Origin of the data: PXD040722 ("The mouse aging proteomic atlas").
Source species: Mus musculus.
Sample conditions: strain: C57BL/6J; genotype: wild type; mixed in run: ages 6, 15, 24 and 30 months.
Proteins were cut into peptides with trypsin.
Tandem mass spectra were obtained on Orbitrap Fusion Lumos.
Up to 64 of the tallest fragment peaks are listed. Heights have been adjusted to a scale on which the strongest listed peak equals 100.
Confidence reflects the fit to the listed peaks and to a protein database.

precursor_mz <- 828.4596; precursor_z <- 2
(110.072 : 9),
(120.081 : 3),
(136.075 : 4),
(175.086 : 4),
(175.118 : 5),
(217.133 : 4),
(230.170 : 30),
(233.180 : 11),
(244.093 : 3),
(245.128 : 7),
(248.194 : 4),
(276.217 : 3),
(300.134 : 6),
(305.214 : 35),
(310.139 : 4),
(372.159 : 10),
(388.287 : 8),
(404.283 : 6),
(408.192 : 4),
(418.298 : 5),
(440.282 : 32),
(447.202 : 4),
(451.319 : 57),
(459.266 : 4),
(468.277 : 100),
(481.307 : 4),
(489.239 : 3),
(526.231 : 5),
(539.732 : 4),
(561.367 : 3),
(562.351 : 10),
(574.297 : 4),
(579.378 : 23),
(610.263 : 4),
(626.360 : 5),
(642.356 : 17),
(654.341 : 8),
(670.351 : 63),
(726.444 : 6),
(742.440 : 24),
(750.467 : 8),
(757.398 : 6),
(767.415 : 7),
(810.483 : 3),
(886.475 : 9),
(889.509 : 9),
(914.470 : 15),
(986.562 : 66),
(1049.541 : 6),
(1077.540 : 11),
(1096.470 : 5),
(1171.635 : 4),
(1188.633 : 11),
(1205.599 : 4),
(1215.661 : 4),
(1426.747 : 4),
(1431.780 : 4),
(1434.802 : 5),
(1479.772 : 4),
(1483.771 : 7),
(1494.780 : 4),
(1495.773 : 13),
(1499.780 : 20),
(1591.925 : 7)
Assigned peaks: y1 +K(+304.21) (451.319); y2 +Q (579.378); y3 +Y (742.440); y4 +F (889.509); y5 +P (986.562); y6 +W(+15.99) (1188.633); b1 +(+304.21)-Y (468.277); b2 +W(+15.99) (670.351); b4 +PF (914.470); b5 +Y (1077.540); b6 +Q (1205.599); y2-18 (561.367); y2-17 (562.351); a1 (440.282); a2 (642.356); a4 (886.475); a5 (1049.541); internal PF-28 (217.133); internal PF (245.128); internal W(+15.99)P (300.134); internal PFY (408.192); internal W(+15.99)PF (447.202); internal W(+15.99)PFY (610.263); imm. F (120.081); imm. Y (136.075); whole tag (305.214)
ID: (+304.21)-YW(+15.99)PFYQK(+304.21), fairly high, 90%
Modified residues: a TMTpro tag on the N-terminus, oxidation on W2 and a TMTpro tag on K7; Mass error: +2.5 ppm; Explained intensity: 68%; Cleavages seen: 6 of 6; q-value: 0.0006; Species: Mus musculus; Residues whose order the peaks leave open: none